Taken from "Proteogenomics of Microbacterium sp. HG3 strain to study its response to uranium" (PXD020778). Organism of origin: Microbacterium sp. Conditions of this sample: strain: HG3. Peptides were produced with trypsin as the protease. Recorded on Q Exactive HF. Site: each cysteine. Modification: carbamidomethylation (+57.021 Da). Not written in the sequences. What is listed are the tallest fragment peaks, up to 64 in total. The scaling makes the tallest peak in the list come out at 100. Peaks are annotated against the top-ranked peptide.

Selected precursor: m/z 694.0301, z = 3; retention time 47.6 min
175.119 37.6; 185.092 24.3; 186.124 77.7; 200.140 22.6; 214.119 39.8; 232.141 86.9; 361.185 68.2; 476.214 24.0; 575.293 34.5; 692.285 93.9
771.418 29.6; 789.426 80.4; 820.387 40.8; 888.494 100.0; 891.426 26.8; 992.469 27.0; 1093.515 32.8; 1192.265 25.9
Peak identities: y1 (175.119); y2 (232.141); y3 (361.185); y4 (476.214); y6 (692.285); y7 (820.387); y8 (891.426); y9 (992.469); y10 (1093.515); b5 (575.293); b7 (789.426); b8 (888.494); b7-H2O (771.418); AK internal (200.140)
Assignment: VRGFDITVVTTAKTDDEGR (firm, 99%)
Mods: none
Elemental formula: C88H146N26O32
Monoisotopic mass: 2079.0596 Da
Precursor mass error: +4.2 ppm
Protein match: 50S ribosomal protein L5 (rplE, A0ACD4B3S2)
Residues: 161-179
Precursor neutral mass: 2079.068 Da
Order taken from the database: V1-D5, I6-T7, T14-D15